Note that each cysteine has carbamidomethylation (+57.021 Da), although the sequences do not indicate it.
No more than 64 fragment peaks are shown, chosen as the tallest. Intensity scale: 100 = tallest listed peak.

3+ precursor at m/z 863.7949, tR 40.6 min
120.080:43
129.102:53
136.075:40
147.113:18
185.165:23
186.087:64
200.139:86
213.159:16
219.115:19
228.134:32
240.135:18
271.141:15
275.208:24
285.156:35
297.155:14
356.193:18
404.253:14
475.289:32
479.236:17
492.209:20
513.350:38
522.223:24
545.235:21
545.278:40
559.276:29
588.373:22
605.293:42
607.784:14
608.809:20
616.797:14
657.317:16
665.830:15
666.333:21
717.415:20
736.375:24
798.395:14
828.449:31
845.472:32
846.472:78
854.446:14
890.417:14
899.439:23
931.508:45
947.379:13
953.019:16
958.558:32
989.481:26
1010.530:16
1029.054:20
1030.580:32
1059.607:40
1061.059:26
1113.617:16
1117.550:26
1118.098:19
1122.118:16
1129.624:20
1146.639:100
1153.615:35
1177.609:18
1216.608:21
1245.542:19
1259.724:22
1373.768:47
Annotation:
F immonium: 120.080
y1-H2O: 129.102
Y immonium: 136.075
y1: 147.113
a2: 200.139
int FA: 219.115
b2: 228.134
y2: 275.208
int AVN: 285.156
y3: 404.253
y4: 475.289
b4: 479.236
b9++: 559.276
y5: 588.373
b10++: 608.809
b11-NH3++: 657.317
b11++: 665.830
b11++ 13C: 666.333
y6: 717.415
b6: 736.375
y7-NH3: 828.449
y7: 845.472
b7: 899.439
y8: 958.558
y9: 1059.607
b9: 1117.550
y10: 1146.639
b10: 1216.608
y11: 1259.724
y12: 1373.768
Interpretation: NINHKEYFAVNLSTLQELAEKK (confidence 99%)
Formula: C116H185N31O36 | Precursor mass error: +1.2 ppm | Organism: Prevotella intermedia

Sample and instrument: The sample was obtained from Prevotella intermedia ATCC 25611 = DSM 20706. The sample: strain: ATCC 25611; medium: brain-heart infusion and tryptic soy broth with hemin, vitamin K and cysteine; time: 24 h growth. Enzymatic digestion was performed using trypsin. For these measurements the instrument was Orbitrap Fusion Lumos.